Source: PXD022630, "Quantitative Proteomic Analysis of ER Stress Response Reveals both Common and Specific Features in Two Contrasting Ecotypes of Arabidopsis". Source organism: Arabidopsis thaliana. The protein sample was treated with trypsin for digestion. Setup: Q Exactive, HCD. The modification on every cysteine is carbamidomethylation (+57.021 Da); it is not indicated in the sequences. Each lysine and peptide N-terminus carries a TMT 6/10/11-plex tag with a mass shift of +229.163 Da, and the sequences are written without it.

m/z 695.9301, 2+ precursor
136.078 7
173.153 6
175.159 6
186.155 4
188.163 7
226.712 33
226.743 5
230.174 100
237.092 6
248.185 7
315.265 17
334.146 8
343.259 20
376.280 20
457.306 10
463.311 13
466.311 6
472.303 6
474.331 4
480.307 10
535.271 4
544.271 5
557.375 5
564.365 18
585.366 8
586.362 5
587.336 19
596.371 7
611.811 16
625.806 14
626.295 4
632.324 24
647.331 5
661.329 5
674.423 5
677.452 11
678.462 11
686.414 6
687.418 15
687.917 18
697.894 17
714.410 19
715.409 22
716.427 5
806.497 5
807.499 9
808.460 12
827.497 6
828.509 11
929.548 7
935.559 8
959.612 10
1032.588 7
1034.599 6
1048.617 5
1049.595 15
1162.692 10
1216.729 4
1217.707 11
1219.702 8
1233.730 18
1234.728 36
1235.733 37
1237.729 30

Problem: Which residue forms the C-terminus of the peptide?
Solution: Lysine, i.e. K.

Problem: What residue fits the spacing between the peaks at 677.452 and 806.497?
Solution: Between the peaks lies a gap of 129.045, matching glutamate (E), for which the residue mass is 129.043.

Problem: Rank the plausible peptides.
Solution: LNQEITSK
Confidence: near certain
Alternative assignments: none found

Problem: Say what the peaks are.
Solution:
230.174 → tag ion
315.265 → a1
343.259 → b1
376.280 → y1
457.306 → b2
463.311 → y2
557.375 → a3
564.365 → y3
585.366 → b3
586.362 → b3 isotope
677.452 → y4
686.414 → a4
687.418 → precursor-NH3++
687.917 → precursor-NH3++ isotope
714.410 → b4
806.497 → y5
827.497 → b5

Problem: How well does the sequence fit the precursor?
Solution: Calculated m/z: 695.9189; error: +16.0 ppm.

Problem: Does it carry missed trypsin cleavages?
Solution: There are none.

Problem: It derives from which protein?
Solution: Acetyl-coenzyme A carboxylase carboxyl transferase subunit alpha, chloroplastic (CAC3, Q9LD43), residues 655 to 662; number of other genes with the same peptide: 2.